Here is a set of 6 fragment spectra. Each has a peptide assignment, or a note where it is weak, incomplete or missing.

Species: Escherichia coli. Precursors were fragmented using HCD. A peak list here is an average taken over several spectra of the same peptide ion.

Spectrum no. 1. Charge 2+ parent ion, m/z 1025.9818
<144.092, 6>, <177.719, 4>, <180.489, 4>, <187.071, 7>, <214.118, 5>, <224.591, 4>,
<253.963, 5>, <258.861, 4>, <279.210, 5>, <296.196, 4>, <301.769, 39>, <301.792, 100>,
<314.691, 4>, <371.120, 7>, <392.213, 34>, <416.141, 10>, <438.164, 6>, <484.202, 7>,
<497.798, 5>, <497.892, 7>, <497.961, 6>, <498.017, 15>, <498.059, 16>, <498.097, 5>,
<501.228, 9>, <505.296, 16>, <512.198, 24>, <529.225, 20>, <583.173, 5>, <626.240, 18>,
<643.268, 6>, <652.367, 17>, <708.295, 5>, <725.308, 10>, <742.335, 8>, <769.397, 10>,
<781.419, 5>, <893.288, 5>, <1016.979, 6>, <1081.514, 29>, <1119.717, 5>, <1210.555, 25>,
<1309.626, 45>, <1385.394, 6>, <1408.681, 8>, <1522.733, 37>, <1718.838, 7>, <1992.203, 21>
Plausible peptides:
  GEDNINVVEGN[Deamidated]EQFISASK, probability 98%
Monoisotopic mass: 2049.9491 Da
Backbone bonds with an ion: 10 of 18
Residues the ladder does not order: G1-E2, D3-N4, G10-Q13, S16-K19
Peak identities: 187.071 -> b2; 214.118 -> int(NV); 392.213 -> y4; 416.141 -> b4; 501.228 -> a5; 505.296 -> y5; 512.198 -> b5-NH3; 529.225 -> b5; 626.240 -> b6-NH3; 643.268 -> b6; 652.367 -> y6; 725.308 -> b7-NH3; 742.335 -> b7; 1016.979 -> precursor-H2O^2+; 1081.514 -> y10; 1210.555 -> y11; 1309.626 -> y12; 1408.681 -> y13; 1522.733 -> y14

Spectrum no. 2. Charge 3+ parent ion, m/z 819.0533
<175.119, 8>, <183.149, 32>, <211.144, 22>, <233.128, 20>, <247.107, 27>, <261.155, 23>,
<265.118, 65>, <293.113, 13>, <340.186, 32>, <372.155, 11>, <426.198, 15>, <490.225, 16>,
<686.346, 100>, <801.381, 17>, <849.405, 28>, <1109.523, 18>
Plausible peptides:
  EYPLEWKVGDEPYYPVNDNK, probability 90%
Monoisotopic mass: 2454.1380 Da
Backbone bonds with an ion: 6 of 19
Residues the ladder does not order: E1-Y2, P3-E11, P12-Y13, P15-V16, N17-D18, N19-K20
Peak identities: 183.149 -> int(PL-CO); 211.144 -> int(PL); 261.155 -> y2; 265.118 -> a2; 293.113 -> b2; 340.186 -> int(PLE); 372.155 -> b3-H2O; 426.198 -> int(PVND); 490.225 -> y4; 686.346 -> y6; 849.405 -> y7; 1109.523 -> y9

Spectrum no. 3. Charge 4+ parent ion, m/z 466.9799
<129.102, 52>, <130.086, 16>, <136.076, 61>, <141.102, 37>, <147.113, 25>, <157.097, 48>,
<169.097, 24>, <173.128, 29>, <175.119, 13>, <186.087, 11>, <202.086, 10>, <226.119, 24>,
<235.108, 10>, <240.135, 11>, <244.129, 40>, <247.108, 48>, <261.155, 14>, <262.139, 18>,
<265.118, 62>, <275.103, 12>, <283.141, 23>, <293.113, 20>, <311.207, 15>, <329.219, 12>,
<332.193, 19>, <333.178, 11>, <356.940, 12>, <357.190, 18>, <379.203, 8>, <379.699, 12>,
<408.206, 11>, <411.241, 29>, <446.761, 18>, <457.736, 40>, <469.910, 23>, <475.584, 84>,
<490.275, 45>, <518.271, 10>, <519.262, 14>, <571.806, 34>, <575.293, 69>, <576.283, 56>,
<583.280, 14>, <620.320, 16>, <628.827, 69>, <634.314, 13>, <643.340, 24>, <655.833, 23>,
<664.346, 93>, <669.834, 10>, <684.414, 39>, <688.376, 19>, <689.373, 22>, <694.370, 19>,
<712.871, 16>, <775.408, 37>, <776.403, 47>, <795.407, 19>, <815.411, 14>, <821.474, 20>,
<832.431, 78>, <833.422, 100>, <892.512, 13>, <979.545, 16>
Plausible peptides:
  EYFPAN[Deamidated]YSAHGRPNIK, probability 90%
Monoisotopic mass: 1863.8904 Da
Backbone bonds with an ion: 8 of 15
Residues the ladder does not order: E1-Y2, P4-N6, G11-I15
Peak identities: 129.102 -> y1-H2O; 130.086 -> y1-NH3; 136.076 -> immonium Y; 147.113 -> y1; 265.118 -> a2; 275.103 -> b2-H2O; 293.113 -> b2; 357.190 -> y13^4+; 411.241 -> y7^2+; 446.761 -> y8^2+; 490.275 -> y9^2+; 571.806 -> y10^2+; 620.320 -> y11-H2O^2+; 655.833 -> y12-H2O^2+; 684.414 -> y6; 821.474 -> y7; 892.512 -> y8; 979.545 -> y9

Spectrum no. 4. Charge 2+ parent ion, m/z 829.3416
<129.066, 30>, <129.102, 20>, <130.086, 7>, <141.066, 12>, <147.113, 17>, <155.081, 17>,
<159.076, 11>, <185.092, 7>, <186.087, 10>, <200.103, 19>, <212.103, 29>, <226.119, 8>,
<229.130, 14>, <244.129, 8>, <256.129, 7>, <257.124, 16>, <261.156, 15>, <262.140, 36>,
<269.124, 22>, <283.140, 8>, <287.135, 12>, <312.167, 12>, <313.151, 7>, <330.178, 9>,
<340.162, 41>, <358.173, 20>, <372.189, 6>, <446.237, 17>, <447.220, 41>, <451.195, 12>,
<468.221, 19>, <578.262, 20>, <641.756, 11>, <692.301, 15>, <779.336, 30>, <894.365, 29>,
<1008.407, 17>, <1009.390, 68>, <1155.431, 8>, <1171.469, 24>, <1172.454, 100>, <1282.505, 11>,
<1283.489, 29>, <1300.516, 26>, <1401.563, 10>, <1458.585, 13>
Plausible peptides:
  GAAGTQYDDSNMGQN[Deamidated]K, probability 90%
  GAAGTQYDDSN[Deamidated]MGQNK, probability 5%
Monoisotopic mass: 1656.6686 Da
Backbone bonds with an ion: 13 of 15
Residues the ladder does not order: G1-A2, G13-Q14
Peak identities, taking the likeliest candidate: 129.066 -> b2; 129.102 -> y1-H2O; 130.086 -> y1-NH3; 141.066 -> int(GT-H2O); 147.113 -> y1; 159.076 -> int(GT); 186.087 -> int(GQ); 200.103 -> b3; 229.130 -> a4; 244.129 -> y2-H2O; 257.124 -> b4; 262.140 -> y2; 269.124 -> int(GTQ-H2O); 287.135 -> int(GTQ); 330.178 -> a5; 340.162 -> b5-H2O; 358.173 -> b5; 372.189 -> y3-H2O; 447.220 -> y4; 468.221 -> b6-H2O; 578.262 -> y5; 641.756 -> y11-H2O^2+; 692.301 -> y6; 779.336 -> y7; 894.365 -> y8; 1009.390 -> y9; 1155.431 -> y10-NH3; 1172.454 -> y10; 1282.505 -> y11-H2O; 1283.489 -> y11-NH3; 1300.516 -> y11; 1401.563 -> y12; 1458.585 -> y13

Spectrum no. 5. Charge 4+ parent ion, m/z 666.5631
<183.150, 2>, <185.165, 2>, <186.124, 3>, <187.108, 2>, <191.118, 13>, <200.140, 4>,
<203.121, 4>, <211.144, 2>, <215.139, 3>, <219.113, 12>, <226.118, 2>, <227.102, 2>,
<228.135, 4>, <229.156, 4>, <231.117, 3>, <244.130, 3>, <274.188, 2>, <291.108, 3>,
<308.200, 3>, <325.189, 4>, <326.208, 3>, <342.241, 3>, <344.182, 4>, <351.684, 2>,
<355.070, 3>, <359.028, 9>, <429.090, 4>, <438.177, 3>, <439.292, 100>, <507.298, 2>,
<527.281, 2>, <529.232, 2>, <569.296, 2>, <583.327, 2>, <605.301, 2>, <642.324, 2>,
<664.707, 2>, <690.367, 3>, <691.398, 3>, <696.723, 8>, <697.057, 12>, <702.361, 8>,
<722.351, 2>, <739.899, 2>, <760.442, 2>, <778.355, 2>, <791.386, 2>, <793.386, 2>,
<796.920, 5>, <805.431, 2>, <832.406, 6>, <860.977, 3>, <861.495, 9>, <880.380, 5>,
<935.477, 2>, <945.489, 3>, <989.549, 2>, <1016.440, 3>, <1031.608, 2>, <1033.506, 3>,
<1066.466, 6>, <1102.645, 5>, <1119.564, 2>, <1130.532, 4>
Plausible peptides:
  FALGFAEAPRGDDIHWSMTGDNQK, probability 60%
  something unlisted, probability 40%
Peak identities: 191.118 -> a2; 219.113 -> b2; 722.351 -> b14-NH3^2+; 880.380 -> y8; 1066.466 -> y9

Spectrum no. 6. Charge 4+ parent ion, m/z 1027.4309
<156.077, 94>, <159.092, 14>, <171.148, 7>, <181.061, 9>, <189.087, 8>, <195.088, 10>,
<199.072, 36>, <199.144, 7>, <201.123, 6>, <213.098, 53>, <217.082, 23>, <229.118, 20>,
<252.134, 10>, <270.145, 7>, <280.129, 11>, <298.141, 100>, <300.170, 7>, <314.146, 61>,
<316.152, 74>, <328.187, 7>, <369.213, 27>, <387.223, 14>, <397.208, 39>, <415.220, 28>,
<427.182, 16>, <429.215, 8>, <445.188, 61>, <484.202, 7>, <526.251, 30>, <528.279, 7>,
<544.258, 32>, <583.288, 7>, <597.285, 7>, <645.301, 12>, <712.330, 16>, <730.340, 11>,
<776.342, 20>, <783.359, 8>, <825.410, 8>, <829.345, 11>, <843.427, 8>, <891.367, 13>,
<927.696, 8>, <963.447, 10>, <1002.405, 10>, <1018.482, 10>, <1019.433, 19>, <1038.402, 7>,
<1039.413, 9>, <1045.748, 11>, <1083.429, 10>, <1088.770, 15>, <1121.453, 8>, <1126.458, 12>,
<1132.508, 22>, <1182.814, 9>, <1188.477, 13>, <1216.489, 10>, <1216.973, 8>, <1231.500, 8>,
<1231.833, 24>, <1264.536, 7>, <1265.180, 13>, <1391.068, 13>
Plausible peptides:
  ESVVEWLMTNHPHDC[Carbamidomethyl]PVC[Carbamidomethyl]EEGGNC[Carbamidomethyl]HLQDMTVMTGH, probability 99%
Monoisotopic mass: 4105.6944 Da
Backbone bonds with an ion: 21 of 34
Residues the ladder does not order: E1-S2, M8-H11, H13-D14, C15-V17, C18-E20, G21-H25
Peak identities: 156.077 -> y1; 159.092 -> immonium W; 171.148 -> int(VV-CO); 189.087 -> a2; 195.088 -> y2-H2O; 199.072 -> b2-H2O; 199.144 -> int(VV); 201.123 -> int(TV); 213.098 -> y2; 217.082 -> b2; 229.118 -> int(VE); 298.141 -> b3-H2O; 300.170 -> int(WL); 314.146 -> y3; 316.152 -> b3; 328.187 -> int(VVE); 387.223 -> a4; 397.208 -> b4-H2O; 415.220 -> b4; 427.182 -> y4-H2O; 429.215 -> int(EWL); 445.188 -> y4; 484.202 -> int(MTNH); 526.251 -> b5-H2O; 528.279 -> int(VEWL); 544.258 -> b5; 645.301 -> y6; 712.330 -> b12^2+; 730.340 -> b6; 776.342 -> y7; 825.410 -> b7-H2O; 829.345 -> y15^2+; 843.427 -> b7; 891.367 -> y8; 927.696 -> y24^3+; 1002.405 -> y9-NH3; 1019.433 -> y9; 1038.402 -> y18^2+; 1088.770 -> y28^3+; 1126.458 -> y29^3+; 1132.508 -> y10; 1188.477 -> b30^3+; 1216.489 -> y21^2+; 1216.973 -> y21^2+ M+1; 1231.500 -> y31^3+; 1231.833 -> y31^3+ M+1; 1264.536 -> y32^3+; 1265.180 -> b32^3+; 1391.068 -> y24^2+